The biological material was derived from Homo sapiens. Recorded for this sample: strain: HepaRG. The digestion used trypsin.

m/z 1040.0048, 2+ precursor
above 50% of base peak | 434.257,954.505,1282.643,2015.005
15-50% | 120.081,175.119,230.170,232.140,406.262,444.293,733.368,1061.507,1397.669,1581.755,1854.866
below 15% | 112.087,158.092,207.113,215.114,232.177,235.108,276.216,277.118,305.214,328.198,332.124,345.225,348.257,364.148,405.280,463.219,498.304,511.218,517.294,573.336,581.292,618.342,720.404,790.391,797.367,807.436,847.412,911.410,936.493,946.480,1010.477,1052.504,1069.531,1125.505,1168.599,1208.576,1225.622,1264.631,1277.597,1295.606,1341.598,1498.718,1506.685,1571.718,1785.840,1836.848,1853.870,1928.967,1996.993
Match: [TMTpro]-EM[Oxidation]TDGGVDFSFEVIGR
Chance of being right: 0.99
Chemical formula: C84[13C]7H140N20[15N]2O31S
Mass error: -0.0 ppm
Observed mass: 2077.995 Da
Annotated peaks: 112.087 is R-NH3 immonium; 120.081 is F immonium; 158.092 is y1-NH3; 175.119 is y1; 207.113 is internal FS-CO; 215.114 is y2-NH3; 232.140 is y2; 235.108 is internal FS; 277.118 is internal FE; 305.214 is tag ion; 328.198 is y3-NH3; 345.225 is y3; 364.148 is internal SFE; 406.262 is a1; 434.257 is b1; 444.293 is y4; 463.219 is internal SFEV; 511.218 is internal FSFE; 517.294 is b2-CH4SO; 573.336 is y5; 581.292 is b2; 618.342 is b3-CH4SO; 720.404 is y6; 733.368 is b4-CH4SO; 790.391 is b5-CH4SO; 797.367 is b4; 807.436 is y7; 847.412 is b6-CH4SO; 911.410 is b6; 936.493 is y8-H2O; 946.480 is b7-CH4SO; 954.505 is y8; 1010.477 is b7; 1052.504 is y9-NH3; 1061.507 is b8-CH4SO; 1069.531 is y9; 1125.505 is b8; 1168.599 is y10; 1208.576 is b9-CH4SO; 1225.622 is y11; 1264.631 is y12-H2O; 1282.643 is y12; 1295.606 is b10-CH4SO; 1341.598 is b10-H2O; 1397.669 is y13; 1498.718 is y14; 1506.685 is b11; 1571.718 is b12-CH4SO; 1581.755 is y15-CH4SO